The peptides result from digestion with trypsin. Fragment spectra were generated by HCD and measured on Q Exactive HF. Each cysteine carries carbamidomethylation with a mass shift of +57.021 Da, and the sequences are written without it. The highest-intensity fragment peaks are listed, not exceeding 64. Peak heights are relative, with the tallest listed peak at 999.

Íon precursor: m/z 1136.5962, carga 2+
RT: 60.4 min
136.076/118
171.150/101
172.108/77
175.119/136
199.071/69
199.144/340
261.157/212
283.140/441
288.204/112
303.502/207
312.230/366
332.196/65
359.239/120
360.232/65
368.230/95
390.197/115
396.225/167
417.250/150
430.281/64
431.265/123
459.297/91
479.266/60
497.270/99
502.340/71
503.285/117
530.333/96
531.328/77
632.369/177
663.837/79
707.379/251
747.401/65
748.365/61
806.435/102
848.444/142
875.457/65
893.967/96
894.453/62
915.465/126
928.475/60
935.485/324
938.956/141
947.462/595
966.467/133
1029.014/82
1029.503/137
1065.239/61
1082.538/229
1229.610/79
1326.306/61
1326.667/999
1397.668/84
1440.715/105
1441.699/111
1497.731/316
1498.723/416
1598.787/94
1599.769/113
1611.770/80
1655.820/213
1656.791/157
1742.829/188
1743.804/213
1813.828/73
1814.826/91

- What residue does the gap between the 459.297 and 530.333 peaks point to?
  Taking the difference yields 71.036, in agreement with alanine (A), residue mass 71.037.

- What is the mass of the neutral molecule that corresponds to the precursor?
  Applying (m/z − 1.00728) × 2 yields 2271.178 Da.

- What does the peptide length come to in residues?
  22 residues.

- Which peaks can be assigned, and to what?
  171.150 [a2]; 175.119 [y1]; 199.144 [b2]; 288.204 [y2]; 312.230 [b3]; 332.196 [internal IFA]; 359.239 [y3]; 430.281 [y4]; 431.265 [internal VIFA]; 459.297 [b4]; 502.340 [a5]; 530.333 [b5]; 531.328 [y5]; 632.369 [y6]; 663.837 [y12(2+)]; 747.401 [y7]; 848.444 [y8]; 928.475 [b10-H2O]; 935.485 [y9]; 1029.014 [y20-NH3(2+)]; 1082.538 [y10]; 1229.610 [y11]; 1326.667 [y12]; 1440.715 [y13]; 1497.731 [y14]; 1498.723 [y14 iso1]; 1598.787 [y15]; 1655.820 [y16]; 1742.829 [y17]

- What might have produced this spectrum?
  VVIFASGTGNPFFSTDTTAALR 90%

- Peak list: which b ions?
  b2, b3, b4 and b5.

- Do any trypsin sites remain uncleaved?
  No.